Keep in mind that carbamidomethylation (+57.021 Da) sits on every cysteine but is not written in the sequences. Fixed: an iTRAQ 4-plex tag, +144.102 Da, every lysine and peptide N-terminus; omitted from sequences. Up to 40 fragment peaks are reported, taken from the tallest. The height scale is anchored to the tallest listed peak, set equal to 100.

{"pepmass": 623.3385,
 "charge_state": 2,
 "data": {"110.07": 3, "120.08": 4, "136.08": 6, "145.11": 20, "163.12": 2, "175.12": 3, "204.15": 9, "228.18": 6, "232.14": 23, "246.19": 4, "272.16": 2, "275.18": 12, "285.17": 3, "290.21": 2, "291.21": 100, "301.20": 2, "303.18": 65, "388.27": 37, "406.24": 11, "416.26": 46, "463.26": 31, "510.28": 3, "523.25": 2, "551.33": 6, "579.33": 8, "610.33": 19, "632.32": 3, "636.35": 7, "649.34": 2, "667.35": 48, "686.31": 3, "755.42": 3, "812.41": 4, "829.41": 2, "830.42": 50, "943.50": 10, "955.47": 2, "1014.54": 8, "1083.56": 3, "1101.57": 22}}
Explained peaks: y1 at 291.21, y2 at 406.24, y3 at 463.26, y4 at 610.33, y5 at 667.35, y6 at 830.42, y7 at 943.50, y8 at 1014.54, b1 at 232.14, b2 at 303.18, b3 at 416.26, b4 at 579.33, b5 at 636.35, b8 at 955.47, y5-H2O at 649.34, y6-H2O at 812.41, b2-H2O at 285.17, a1 at 204.15, a2 at 275.18, a3 at 388.27, a4 at 551.33, imm. F at 120.08, imm. Y at 136.08, whole tag at 145.11
Top candidate: SAIYGFGDK
Confidence: 99%
Chemical formula: C52[13C]6H88N12[15N]2O16
Precursor error: -1.6 ppm
Cleavages seen: 8 of 8
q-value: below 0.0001
From protein: Saccharopine dehydrogenase-like oxidoreductase (Sccpdh, Q8R127)
Location: 199-207
Species: Mus musculus
Neutral mass: 1244.662 Da
Residues the ladder does not order: none

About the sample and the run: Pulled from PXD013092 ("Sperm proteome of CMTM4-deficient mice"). The sample was sourced from Mus musculus. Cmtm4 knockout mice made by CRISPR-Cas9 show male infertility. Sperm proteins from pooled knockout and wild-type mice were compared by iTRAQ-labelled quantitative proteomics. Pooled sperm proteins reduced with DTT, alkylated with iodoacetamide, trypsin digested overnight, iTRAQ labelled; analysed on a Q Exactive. The sample: material: sperm; itraq mix: Cmtm4 knockout and wild type. Digest: trypsin. Instrument | Q Exactive.